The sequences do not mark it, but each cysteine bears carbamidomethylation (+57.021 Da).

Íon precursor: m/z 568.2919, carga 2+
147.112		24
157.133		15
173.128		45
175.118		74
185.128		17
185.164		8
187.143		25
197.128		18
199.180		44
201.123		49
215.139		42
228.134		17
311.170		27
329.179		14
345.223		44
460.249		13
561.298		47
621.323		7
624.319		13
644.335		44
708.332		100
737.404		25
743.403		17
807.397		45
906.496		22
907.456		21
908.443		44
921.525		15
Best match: GGLTVM(ox)TN(deam)GIR (almost certain)
Precursor mass error: -0.9 ppm
Measured neutral mass: 1134.569 Da
Peak assignments: y1+ 175.12, y3+ 345.22, y4+ 460.25, y5+ 561.30, y6+ 708.33, y7+ 807.40, y8+ 908.44, b3+ 228.13, b4+ 329.18, y6-CH4SO+ 644.34, y7-CH4SO+ 743.40, b4-H2O+ 311.17, internal TV-CO 173.13, internal LT-CO 187.14, internal LT-H2O 197.13, internal TV 201.12, internal LT 215.14

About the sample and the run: Digested with trypsin. Spectra from Q Exactive HF.